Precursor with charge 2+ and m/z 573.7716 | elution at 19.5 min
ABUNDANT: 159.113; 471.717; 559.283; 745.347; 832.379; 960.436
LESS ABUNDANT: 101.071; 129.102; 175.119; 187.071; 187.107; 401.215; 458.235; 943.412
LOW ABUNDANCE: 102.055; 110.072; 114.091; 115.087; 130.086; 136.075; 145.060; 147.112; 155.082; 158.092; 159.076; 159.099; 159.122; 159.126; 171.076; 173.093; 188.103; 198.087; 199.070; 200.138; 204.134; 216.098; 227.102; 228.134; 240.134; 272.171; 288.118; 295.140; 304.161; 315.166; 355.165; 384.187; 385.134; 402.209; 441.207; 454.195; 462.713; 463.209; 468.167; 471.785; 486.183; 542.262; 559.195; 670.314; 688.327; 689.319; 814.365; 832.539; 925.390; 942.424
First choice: SVQSGETGPER
Chance of being right: 99%
Not ruled out: n/a
Modifications: none
Chemical formula: C45H75N15O20
Mass error: -2.3 ppm
Matched intensity: 82%
Backbone bonds with an ion: 9 of 10
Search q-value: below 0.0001
Source protein: BEN domain-containing protein 4 (BEND4, Q6ZU67)
Taxon: Homo sapiens
Precursor neutral mass: 1145.529 Da
Ions assigned:
101.071 Q immonium
102.055 E immonium
145.060 internal SG
155.082 internal GP
158.092 y1-NH3
159.076 internal TG
159.113 a2
175.119 y1
187.071 internal GE
187.107 b2
188.103 internal QS-CO
198.087 internal QS-H2O
200.138 internal VQ-CO
216.098 internal QS
227.102 internal PE
228.134 internal VQ
288.118 internal GET
304.161 y2
315.166 b3
384.187 b4-H2O
401.215 y3
441.207 b5-H2O
458.235 y4
471.717 y9-H2O^2
542.262 y5-NH3
559.283 y5
670.314 y6-H2O
688.327 y6
745.347 y7
814.365 y8-H2O
832.379 y8
942.424 y9-H2O
943.412 y9-NH3
960.436 y9

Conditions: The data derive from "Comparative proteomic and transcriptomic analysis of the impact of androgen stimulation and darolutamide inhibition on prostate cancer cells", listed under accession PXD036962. The sample was prepared from Homo sapiens. The sample was digested using trypsin. Instrument used: Q Exactive Plus. Fragmentation used: HCD.